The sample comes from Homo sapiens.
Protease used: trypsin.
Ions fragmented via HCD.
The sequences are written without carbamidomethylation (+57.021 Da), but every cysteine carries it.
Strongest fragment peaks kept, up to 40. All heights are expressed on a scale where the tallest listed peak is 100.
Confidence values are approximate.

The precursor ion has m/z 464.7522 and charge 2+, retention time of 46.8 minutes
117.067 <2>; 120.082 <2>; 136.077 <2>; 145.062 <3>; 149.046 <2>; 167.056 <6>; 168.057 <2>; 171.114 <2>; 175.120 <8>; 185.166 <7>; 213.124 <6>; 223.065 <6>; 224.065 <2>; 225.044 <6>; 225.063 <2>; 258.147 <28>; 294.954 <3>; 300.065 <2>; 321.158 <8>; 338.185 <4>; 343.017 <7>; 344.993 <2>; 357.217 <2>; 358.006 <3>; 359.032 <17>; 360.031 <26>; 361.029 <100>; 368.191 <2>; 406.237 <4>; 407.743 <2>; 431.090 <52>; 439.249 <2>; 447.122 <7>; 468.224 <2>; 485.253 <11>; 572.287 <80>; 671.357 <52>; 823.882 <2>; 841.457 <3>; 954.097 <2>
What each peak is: y1 = 175.12, y2 = 338.19, y3 = 485.25, y4 = 572.29, y5 = 671.36, y7 = 841.46, b2 = 145.06, b3 = 258.15, b4 = 357.22, y2-NH3 = 321.16, y3-NH3 = 468.22, a2 = 117.07, int. GL = 171.11, Imm-F = 120.08, Imm-Y = 136.08
Peptide: SGLVSFYR
Chance of being right: 99%
Chemical formula: C43H65N11O12; Precursor error: +9.1 ppm; Matched intensity: 43%; Bonds covered: 7 of 7; Measured neutral mass: 927.490 Da